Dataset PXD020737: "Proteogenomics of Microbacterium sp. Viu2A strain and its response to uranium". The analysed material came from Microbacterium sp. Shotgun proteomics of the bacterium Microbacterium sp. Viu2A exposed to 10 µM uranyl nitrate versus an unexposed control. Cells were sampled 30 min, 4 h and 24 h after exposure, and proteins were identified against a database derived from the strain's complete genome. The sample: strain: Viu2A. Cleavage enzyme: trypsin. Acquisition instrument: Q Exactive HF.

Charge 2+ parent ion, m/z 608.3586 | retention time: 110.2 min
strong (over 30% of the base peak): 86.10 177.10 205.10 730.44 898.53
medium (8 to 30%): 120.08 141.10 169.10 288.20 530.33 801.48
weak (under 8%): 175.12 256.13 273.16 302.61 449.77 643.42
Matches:
  GFLPASLIELR 99%
Calculated mass: 1214.7023 Da
Precursor mass error: +0.3 ppm
Cleavages seen: 8 of 10
Observed mass: 1214.703 Da
Assignments: 175.12 y1; 288.20 y2; 530.33 y4; 643.42 y5; 730.44 y6; 801.48 y7; 898.53 y8; 449.77 y8 2+; 205.10 b2; 177.10 a2; 141.10 int. PA-CO; 169.10 int. PA; 256.13 int. PAS; 86.10 immonium L/I; 120.08 immonium F